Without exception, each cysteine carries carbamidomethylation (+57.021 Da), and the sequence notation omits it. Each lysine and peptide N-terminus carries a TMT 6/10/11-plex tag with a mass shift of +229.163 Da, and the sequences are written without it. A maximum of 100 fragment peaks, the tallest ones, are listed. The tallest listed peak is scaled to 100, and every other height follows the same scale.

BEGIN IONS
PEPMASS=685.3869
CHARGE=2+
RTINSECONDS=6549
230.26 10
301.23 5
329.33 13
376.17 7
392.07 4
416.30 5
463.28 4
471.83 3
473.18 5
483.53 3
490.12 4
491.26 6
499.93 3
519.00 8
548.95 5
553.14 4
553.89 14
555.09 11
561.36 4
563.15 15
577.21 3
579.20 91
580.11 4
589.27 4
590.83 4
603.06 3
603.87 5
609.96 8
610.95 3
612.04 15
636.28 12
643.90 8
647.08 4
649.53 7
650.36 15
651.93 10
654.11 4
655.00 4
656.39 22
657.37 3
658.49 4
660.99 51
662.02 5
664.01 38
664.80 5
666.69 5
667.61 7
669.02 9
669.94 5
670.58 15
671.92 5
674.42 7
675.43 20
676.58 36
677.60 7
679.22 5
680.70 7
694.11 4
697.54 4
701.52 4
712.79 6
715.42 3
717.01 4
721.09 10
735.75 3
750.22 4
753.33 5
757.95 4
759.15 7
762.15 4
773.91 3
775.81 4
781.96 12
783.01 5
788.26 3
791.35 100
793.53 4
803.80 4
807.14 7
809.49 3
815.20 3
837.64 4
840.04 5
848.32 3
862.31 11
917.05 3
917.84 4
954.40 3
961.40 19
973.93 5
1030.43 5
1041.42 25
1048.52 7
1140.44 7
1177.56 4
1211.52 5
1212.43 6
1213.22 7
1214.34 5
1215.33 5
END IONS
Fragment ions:
m/z 579.20: y5
m/z 954.40: y8 +FLD
m/z 1041.42: y9 +S
m/z 329.33: b1 +V
m/z 416.30: b2 +S
m/z 563.15: b3 +F
m/z 791.35: b5 +LD
m/z 862.31: b6 +A
m/z 961.40: b7 +V
m/z 1048.52: b8 +S
m/z 392.07: y3-NH3
m/z 490.12: y4-H2O
m/z 1030.43: b8-H2O
m/z 1177.56: b9-H2O
m/z 301.23: a1
m/z 676.58: precursor-H2O²⁺
m/z 580.11: y5 13C
Leading candidate: VSFLDAVSFR (near certain, 99%)
Calculated mass: 1368.7604 Da; Mass error: -0.9 ppm; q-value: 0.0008; Protein's organism: Mus musculus; Neutral mass: 1368.759 Da; Order taken from the database: L4-D5, F9-R10

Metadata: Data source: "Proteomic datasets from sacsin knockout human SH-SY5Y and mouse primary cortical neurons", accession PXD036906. The biological source of the sample is Mus musculus. The digesting enzyme was trypsin. Fragmented using CID. The fragment scans are low resolution (about ±0.5 m/z).